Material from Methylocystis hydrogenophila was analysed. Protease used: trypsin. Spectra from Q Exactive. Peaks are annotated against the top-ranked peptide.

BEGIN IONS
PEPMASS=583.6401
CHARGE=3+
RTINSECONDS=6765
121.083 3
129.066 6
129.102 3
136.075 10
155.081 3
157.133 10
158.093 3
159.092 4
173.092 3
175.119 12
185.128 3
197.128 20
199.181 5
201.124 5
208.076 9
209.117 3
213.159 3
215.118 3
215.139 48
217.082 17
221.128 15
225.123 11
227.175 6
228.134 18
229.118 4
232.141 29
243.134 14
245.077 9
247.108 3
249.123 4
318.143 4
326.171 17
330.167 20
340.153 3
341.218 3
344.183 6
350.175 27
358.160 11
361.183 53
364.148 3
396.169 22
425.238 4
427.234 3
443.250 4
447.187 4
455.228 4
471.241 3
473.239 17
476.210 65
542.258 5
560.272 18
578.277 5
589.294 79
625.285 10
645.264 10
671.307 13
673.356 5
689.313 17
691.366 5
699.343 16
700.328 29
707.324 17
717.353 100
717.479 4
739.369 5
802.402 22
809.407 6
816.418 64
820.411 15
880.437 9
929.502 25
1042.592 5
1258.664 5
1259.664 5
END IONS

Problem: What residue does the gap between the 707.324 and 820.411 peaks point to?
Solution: It works out to 113.087, which fits leucine or isoleucine (L/I) (residue mass 113.084).

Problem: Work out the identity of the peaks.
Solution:
175.119	y(1)+ +R
232.141	y(2)+ +G
361.183	y(3)+ +E
476.210	y(4)+ +D
589.294	y(5)+ +I
717.353	y(6)+ +Q
816.418	y(7)+ +V
929.502	y(8)+ +L
1042.592	y(9)+ +L
1258.664	y(11)+ +SE
243.134	b(2)+ +EI
344.183	b(3)+ +T
578.277	b(5)+ +FS
707.324	b(6)+ +E
820.411	b(7)+ +L
158.093	y(1)-NH3+
699.343	y(6)-H2O+
700.328	y(6)-NH3+
350.175	y(6)-H2O++
225.123	b(2)-H2O+
326.171	b(3)-H2O+
473.239	b(4)-H2O+
560.272	b(5)-H2O+
689.313	b(6)-H2O+
802.402	b(7)-H2O+
215.139	a(2)+
199.181	internal-LL-CO
201.124	internal-ID-CO
213.159	internal-LV
217.082	internal-SE
221.128	internal-TF-CO
227.175	internal-LL
228.134	internal-VQ
229.118	internal-ID
245.077	internal-DE
249.123	internal-TF
330.167	internal-SEL
340.153	internal-IDE-H2O
341.218	internal-LVQ
358.160	internal-IDE
364.148	internal-FSE
443.250	internal-SELL
1259.664	y(11)+ M+1

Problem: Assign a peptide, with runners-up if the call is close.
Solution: EITFSELLVQIDEGR, 0.99

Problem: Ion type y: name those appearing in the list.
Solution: y1, y2, y3, y4, y5, y6, y7, y8, y9 and y11.

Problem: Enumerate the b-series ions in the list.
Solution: b2, b3, b5, b6 and b7.